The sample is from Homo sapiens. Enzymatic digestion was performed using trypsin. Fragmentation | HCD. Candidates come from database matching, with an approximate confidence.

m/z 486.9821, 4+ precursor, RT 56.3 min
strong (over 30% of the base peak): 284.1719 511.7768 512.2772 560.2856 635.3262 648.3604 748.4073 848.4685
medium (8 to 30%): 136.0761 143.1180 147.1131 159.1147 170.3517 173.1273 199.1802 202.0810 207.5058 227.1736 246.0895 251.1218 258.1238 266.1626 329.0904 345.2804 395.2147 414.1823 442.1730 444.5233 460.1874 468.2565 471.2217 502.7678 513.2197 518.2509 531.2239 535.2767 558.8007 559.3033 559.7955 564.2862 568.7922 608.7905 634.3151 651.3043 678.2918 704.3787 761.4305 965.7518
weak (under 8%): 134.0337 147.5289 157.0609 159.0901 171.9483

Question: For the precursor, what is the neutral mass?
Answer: Neutral mass: 1943.899 Da; formula: (m/z − 1.00728) × 4.

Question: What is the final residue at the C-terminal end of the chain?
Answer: K = lysine.

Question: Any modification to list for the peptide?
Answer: Yes, namely carbamidomethylation on C2.

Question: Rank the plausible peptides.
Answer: EC[Carbamidomethyl]GIAFMNSSSLLNHHK
Match confidence: firm

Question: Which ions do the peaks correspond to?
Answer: 147.1131 (y1), 284.1719 (y2), 535.2767 (y4), 648.3604 (y5), 848.4685 (y7), 468.2565 (y8^2+), 511.7768 (y9^2+), 568.7922 (y10^2+), 634.3151 (y11^2+), 460.1874 (b4), 531.2239 (b5), 678.2918 (b6), 266.1626 (y2-H2O), 518.2509 (y4-NH3), 502.7678 (y9-H2O^2+), 559.7955 (y10-H2O^2+), 560.2856 (y10-NH3^2+), 329.0904 (b3-H2O), 442.1730 (b4-H2O), 199.1802 (internal LL-CO), 202.0810 (internal NS), 227.1736 (internal LL), 246.0895 (internal MN), 512.2772 (y9^2+ isotope)

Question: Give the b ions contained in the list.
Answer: b4, b5 and b6.

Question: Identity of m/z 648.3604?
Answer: At m/z 648.3604: y5, corresponding to the last 5 residues (LNHHK), charge 1+.

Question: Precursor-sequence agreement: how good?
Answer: The theoretical m/z is 486.9818, which gives an error of +0.6 ppm.